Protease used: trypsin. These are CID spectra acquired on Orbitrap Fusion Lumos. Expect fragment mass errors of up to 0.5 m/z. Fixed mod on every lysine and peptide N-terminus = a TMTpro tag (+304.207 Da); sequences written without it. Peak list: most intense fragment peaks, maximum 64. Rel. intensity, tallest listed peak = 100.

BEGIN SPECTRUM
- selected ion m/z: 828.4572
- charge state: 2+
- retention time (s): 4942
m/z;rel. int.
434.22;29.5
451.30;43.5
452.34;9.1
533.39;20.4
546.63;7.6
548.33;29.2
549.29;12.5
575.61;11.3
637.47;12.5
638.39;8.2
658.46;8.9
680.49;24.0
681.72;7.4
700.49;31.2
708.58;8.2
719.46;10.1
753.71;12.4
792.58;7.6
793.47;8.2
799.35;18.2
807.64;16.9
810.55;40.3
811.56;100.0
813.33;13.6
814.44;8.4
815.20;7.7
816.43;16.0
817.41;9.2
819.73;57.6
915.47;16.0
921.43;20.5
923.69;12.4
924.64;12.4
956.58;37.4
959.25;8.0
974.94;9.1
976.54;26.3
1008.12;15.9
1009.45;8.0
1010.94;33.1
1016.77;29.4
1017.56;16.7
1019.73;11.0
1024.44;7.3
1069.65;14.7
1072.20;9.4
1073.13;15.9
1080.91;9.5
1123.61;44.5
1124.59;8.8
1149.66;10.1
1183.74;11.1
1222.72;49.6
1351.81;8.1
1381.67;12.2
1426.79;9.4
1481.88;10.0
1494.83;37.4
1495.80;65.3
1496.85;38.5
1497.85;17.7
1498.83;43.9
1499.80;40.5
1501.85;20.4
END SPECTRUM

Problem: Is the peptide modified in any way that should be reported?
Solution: No, there is none to report.

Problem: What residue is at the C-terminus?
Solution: Arginine, written R.

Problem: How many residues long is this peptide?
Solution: The peptide is 11 residues long.

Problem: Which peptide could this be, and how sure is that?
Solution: EVFFELNGQLR
Estimated confidence: almost certain, 99%

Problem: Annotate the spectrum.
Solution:
- b(1), 434.22
- b(2), 533.39
- b(3), 680.49
- y(6), 700.49
- parent-H2O 2+, 819.73
- b(5), 956.58
- y(8), 976.54
- b(6), 1069.65
- y(9), 1123.61
- y(9) isotope, 1124.59
- b(7), 1183.74
- y(10), 1222.72
- b(9)-NH3, 1351.81
- b(10), 1481.88

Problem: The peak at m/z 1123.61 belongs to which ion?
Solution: You are looking at y(9) at m/z 1123.61, which corresponds to the last 9 residues (FFELNGQLR), charge 1+.

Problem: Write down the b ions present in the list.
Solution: b1, b2, b3, b5, b6, b7 and b10.

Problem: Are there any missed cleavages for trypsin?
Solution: None present.

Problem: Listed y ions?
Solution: y6, y8, y9 and y10.